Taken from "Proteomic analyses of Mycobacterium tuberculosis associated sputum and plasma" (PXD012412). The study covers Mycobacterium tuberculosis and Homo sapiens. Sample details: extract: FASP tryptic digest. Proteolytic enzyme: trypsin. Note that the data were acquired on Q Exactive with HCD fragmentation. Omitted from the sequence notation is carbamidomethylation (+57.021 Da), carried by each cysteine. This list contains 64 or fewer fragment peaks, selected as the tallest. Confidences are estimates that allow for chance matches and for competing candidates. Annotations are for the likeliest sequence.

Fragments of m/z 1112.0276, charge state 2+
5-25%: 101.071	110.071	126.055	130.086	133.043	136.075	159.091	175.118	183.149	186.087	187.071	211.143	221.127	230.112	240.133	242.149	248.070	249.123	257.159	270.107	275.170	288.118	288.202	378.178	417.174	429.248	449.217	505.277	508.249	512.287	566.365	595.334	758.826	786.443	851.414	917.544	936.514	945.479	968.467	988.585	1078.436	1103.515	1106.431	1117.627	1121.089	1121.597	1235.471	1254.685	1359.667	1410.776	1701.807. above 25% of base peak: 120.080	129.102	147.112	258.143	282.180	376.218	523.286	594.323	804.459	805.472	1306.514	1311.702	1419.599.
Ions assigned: 147.112 = y1 +K, 275.170 = y2 +Q, 376.218 = y3 +T, 523.286 = y4 +F, 594.323 = y5 +A, 804.459 = y7 +PL, 917.544 = y8 +L, 988.585 = y9 +A, 1117.627 = y10 +E, 1254.685 = y11 +H, 1311.702 = y12 +G, 1410.776 = y13 +V, 968.467 = y17 2+, 187.071 = b2 +GE, 288.118 = b3 +T, 1106.431 = b10, 1235.471 = b11 +E, 1306.514 = b12 +A, 1419.599 = b13 +L, 758.826 = b14 2+ +P, 129.102 = y1-H2O, 130.086 = y1-NH3, 257.159 = y2-H2O, 258.143 = y2-NH3, 505.277 = y4-H2O, 786.443 = y7-H2O, 270.107 = b3-H2O, 417.174 = b4-H2O, 1078.436 = a10, 1103.515 = precursor-NH3 2+, 183.149 = internal LP-CO, 211.143 = internal LP, 221.127 = internal TF-CO, 230.112 = internal TQ, 248.070 = internal SC, 249.123 = internal TF, 282.180 = internal ALP, 429.248 = internal PLAF, 101.071 = immonium Q, 110.071 = immonium H, 120.080 = immonium F, 133.043 = immonium C(cam)
Assignment: GETFSCMVGHEALPLAFTQK (99%)
Precursor error: -4.2 ppm; Intensity explained: 77%; Cleavages seen: 15 of 19; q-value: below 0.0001; Observed mass: 2222.041 Da; Order not shown by the fragments: G1-E2, F4-M7